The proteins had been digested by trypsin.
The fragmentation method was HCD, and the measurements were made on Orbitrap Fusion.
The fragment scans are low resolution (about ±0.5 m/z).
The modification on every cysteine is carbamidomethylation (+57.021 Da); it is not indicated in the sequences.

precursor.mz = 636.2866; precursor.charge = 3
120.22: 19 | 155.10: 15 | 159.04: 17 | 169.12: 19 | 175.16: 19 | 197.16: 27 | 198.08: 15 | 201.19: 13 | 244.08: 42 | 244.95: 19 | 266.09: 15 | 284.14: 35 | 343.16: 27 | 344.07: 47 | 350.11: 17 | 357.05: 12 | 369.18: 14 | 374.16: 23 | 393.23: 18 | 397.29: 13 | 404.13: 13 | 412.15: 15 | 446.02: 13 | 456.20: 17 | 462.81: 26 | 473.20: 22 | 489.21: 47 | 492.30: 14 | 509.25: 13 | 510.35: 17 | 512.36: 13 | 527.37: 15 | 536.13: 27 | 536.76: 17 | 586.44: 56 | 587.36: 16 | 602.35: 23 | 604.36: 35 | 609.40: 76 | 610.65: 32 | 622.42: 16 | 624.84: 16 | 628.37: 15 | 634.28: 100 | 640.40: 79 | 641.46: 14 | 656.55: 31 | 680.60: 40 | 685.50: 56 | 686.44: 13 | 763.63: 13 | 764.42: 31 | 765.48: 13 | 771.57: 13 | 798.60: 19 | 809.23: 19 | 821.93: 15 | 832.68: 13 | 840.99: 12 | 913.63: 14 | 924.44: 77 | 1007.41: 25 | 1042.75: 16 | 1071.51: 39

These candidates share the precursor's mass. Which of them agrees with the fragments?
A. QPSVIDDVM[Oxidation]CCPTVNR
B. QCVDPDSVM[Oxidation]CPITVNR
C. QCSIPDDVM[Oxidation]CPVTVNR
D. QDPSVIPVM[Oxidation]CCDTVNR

D fits best. b and y ions that find a matching peak: 10 for A, 5 for B, 6 for C and 14 for D.

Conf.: 0.99
Fragment assignments:
y1+ +R 175.16
y4+ +TVN 489.21
y5+ +D 604.36
y6+ +C 764.42
y7+ +C 924.44
y7++ 462.81
y8+ +M[Oxidation] 1071.51
y8++ 536.13
y10++ +PV 634.28
y14++ 832.68
b2+ +QD 244.08
b6+ 640.40
b9++ +PVM[Oxidation] 492.30
b5-H2O+ 509.25
b6-H2O+ 622.42
b5+ or y8-H2O++ 527.37
b6+ M+1 641.46
y6+ M+1 765.48